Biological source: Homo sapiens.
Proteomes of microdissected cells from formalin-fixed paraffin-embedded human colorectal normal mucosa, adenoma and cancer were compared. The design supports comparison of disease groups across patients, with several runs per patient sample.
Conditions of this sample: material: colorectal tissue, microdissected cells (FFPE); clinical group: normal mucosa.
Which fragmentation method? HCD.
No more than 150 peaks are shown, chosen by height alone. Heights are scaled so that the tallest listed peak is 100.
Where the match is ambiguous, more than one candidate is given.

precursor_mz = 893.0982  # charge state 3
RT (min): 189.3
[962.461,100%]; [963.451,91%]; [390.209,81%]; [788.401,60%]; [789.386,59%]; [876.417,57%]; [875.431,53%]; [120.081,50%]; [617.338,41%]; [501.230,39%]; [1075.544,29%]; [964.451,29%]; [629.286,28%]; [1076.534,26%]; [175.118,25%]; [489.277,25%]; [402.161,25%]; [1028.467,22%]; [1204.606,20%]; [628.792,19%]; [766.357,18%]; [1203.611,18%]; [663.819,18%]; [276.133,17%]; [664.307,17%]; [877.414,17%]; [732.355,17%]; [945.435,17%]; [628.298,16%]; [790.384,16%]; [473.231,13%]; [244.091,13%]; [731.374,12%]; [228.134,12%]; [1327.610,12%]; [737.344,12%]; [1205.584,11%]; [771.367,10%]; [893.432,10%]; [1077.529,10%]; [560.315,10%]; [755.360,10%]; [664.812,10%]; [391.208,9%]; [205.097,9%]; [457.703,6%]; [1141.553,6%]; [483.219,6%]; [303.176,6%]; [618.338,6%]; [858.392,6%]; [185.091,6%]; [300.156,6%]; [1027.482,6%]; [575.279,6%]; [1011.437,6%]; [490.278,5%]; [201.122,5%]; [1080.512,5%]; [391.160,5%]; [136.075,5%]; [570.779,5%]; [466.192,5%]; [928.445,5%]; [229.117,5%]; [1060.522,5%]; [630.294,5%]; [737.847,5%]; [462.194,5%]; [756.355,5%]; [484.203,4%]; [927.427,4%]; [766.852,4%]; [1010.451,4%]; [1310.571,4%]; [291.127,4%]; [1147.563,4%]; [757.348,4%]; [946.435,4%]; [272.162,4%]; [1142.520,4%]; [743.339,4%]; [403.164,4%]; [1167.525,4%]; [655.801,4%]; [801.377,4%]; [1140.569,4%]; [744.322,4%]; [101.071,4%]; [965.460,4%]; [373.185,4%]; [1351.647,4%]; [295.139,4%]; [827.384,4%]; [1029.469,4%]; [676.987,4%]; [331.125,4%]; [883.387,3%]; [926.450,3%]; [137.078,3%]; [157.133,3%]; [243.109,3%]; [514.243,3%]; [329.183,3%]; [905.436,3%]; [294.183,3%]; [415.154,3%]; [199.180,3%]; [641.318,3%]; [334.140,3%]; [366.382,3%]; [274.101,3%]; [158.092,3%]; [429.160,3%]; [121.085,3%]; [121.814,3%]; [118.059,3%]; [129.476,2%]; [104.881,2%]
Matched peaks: y1+ at 175.118; y2+ at 303.176; y3+ at 390.209; y4+ at 489.277; y5+ at 560.315; y6+ at 617.338; y7+ at 731.374; y8+ at 788.401; y9+ at 875.431; y10+ at 962.461; y11+ at 1075.544; y13+ at 1203.611; b3+ at 274.101; b4+ at 402.161; b5+ at 501.230; b6+ at 629.286; b7+ at 743.339; b10+ at 1028.467; b11+ at 1141.553; b13+ at 1327.610; y1-NH3+ at 158.092; y3-NH3+ at 373.185; y8-NH3+ at 771.367; y9-NH3+ at 858.392; y10-NH3+ at 945.435; y10-NH3++ at 473.231; y22-NH3++ at 1080.512; b5-H2O+ at 483.219; b5-NH3+ at 484.203; b10-H2O+ at 1010.451; b10-NH3+ at 1011.437; b13-NH3+ at 1310.571; LS internal at 201.122; FG internal at 205.097; QV internal at 228.134; ID internal at 229.117; QN internal at 243.109; DQ internal at 244.091; ALS internal at 272.162; AFG internal at 276.133; IDA internal at 300.156; GALS internal at 329.183; SDQ internal at 331.125; DAF internal at 334.140; DAFG internal at 391.160; QNN(deam)G internal at 415.154; immonium Q at 101.071; immonium F at 120.081; immonium F M+1 at 121.085; b4+ M+1 at 403.164; y4+ M+1 at 490.278; y6+ M+1 at 618.338; b6+ M+1 at 630.294; y10-NH3+ M+1 at 946.435; b10+ M+1 at 1029.469; y13+ M+1 at 1204.606
What it could be: {"ASDQVQNN(deam)GLIDAFGALSSGNGAVSQR": "probable, 85%", "ASDQVQN(deam)NGLIDAFGALSSGNGAVSQR": "outside chance, 10%"}
Elemental formula: C110H177N35O43
Precursor mass error: -0.4 ppm
Backbone bonds with an ion: 20 of 26
Protein match: Calcium-activated chloride channel regulator 1 (CLCA1, A8K7I4)
Species: Homo sapiens
Precursor neutral mass: 2676.273 Da